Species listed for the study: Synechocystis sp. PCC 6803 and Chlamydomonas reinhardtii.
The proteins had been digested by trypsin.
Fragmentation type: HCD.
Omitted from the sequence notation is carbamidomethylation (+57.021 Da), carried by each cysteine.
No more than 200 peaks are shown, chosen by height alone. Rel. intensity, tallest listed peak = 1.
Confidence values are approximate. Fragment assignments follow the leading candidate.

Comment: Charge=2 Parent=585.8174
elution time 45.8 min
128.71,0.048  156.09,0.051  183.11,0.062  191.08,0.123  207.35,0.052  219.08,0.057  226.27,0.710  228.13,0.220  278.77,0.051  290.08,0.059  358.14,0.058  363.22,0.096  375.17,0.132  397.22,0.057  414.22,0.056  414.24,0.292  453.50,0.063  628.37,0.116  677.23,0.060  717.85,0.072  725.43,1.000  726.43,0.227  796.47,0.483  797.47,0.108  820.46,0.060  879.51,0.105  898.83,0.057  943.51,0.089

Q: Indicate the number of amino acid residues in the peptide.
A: Peptide length = 11 residues.

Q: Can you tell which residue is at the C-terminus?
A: Arginine (R)

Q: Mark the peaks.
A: 725.43 (y7) | 796.47 (y8) | 414.24 (y4) | 726.43 (y7 13C) | 228.13 (b2) | 375.17 (b3) | 191.08 (internal M[Oxidation]A-CO) | 628.37 (y6) | 797.47 (y8 13C) | 879.51 (y9-CH4SO) | 363.22 (y7^2+) | 943.51 (y9) | 358.14 (b3-NH3) | 397.22 (y4-NH3) | 219.08 (internal M[Oxidation]A)

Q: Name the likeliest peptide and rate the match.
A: LNM[Oxidation]APTIPAAR
Estimated confidence: 99%

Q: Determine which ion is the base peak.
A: m/z 725.43 is assigned as y7, that is, the last 7 residues (PTIPAAR), charge 1+.

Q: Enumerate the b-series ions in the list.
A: b2 and b3.

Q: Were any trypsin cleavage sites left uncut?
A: Missed cleavages: none.